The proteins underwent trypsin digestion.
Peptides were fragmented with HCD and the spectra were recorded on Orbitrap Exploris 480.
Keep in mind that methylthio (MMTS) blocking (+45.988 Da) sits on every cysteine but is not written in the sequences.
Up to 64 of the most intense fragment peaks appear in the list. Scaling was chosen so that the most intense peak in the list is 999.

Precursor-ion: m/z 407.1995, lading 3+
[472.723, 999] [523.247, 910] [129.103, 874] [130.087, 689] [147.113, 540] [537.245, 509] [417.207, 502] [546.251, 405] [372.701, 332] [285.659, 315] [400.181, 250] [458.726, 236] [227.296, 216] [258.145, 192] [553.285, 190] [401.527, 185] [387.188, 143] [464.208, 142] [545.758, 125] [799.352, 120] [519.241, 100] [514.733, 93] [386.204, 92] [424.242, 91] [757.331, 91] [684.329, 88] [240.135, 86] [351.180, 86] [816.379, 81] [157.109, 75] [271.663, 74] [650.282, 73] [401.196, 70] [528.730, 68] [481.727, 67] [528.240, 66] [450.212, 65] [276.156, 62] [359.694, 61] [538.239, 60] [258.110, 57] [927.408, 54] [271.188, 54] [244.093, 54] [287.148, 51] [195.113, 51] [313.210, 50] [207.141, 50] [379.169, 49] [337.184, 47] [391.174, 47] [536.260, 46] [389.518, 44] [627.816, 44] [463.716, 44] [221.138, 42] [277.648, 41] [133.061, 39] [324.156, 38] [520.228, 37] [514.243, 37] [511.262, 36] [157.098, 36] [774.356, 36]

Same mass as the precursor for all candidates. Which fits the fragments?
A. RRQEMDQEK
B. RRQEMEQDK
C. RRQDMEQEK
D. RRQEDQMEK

A, namely RRQEMDQEK. Matching b and y ions: 12 for A, 9 for B, 8 for C and 9 for D.

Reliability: 0.99
Ions assigned:
129.10 y1-18
130.09 y1-17
147.11 y1
157.11 b2^2
221.14 b3^2
244.09 DQ internal
258.11 QE internal
258.15 y2-18
276.16 y2
285.66 b4^2
313.21 b2
351.18 b5^2
386.20 y3-18
387.19 y3-17
400.18 b6-17^2
401.20 p-18^3
401.53 p-17^3
424.24 b3-17
463.72 b7-18^2
464.21 b7-17^2
472.72 b7^2
519.24 y4
528.24 b8-18^2
528.73 b8-17^2
537.25 b8^2
553.29 b4-17
650.28 y5
684.33 b5-17
799.35 b6-17
816.38 b6
927.41 b7-17